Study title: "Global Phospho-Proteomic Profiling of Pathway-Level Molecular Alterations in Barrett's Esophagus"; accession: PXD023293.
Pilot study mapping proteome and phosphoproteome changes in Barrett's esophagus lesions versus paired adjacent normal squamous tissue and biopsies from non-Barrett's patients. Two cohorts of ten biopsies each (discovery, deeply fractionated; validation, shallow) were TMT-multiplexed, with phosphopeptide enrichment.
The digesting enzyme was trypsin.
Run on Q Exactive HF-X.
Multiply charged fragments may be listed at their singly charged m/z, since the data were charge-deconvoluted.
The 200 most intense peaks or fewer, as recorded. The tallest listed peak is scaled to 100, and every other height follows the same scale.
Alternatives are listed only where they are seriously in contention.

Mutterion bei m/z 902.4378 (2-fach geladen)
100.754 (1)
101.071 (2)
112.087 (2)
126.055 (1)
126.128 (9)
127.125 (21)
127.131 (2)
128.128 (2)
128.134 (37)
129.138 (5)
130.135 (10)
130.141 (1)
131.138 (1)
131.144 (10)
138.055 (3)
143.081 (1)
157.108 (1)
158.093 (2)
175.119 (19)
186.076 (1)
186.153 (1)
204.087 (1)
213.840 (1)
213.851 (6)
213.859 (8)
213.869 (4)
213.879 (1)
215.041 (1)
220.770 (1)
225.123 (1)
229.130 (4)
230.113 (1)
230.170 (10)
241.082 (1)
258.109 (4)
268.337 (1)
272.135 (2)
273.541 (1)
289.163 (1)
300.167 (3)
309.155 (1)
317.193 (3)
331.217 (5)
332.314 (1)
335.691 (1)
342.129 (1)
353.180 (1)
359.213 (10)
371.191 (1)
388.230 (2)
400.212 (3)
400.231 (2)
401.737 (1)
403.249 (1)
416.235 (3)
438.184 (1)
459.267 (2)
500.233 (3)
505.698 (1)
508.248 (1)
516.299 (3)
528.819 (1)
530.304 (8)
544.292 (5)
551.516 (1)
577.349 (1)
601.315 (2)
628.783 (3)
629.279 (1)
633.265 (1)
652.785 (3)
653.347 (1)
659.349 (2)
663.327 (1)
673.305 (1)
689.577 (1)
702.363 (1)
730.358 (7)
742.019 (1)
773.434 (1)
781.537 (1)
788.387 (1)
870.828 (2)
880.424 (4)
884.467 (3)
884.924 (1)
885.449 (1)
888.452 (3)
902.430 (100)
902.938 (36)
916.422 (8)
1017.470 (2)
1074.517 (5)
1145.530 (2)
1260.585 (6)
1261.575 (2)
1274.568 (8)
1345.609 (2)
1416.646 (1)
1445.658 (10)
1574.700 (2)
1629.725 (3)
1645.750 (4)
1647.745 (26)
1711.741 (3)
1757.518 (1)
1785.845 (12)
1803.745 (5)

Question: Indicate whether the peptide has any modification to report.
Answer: Yes. Mods: a TMT 6/10/11-plex tag on the N-terminus.

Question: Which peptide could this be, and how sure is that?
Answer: (tmt)-EGQGEGETQEAAAAAR - firm, 99%

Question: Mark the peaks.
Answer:
128.134,reporter ion
127.125,reporter ion
175.119,y1
230.170,tag ion
359.213,b1
131.144,reporter ion
1445.658,y15
130.135,reporter ion
126.128,reporter ion
916.422,b7
1274.568,b10
530.304,y6
730.358,b5
1260.585,y13
544.292,b3
331.217,a1
1074.517,y11
129.138,reporter ion
229.130,y2-17
258.109,int. QE
888.452,y9
416.235,b2
300.167,y3-17
516.299,a3
317.193,y3
112.087,R-17 immonium
459.267,y5
158.093,y1-17
1145.530,b9
128.128,reporter ion
388.230,y4
601.315,b4
1017.470,b8
101.071,Q immonium
127.131,reporter ion
1345.609,b11
659.349,y7
130.141,reporter ion
230.113,int. TQ
702.363,a5
131.138,reporter ion
1416.646,b12
143.081,int. AA
157.108,y1-18

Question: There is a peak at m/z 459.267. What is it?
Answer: mz=459.267; ion=y5; description=the last 5 residues (AAAAR), charge 1+

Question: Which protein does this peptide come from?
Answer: Epiplakin (EPPK1, P58107), residues 3150 to 3165.

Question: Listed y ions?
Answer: y1, y3, y4, y5, y6, y7, y9, y11, y13 and y15.

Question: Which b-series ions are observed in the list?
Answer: b1, b2, b3, b4, b5, b7, b8, b9, b10, b11 and b12.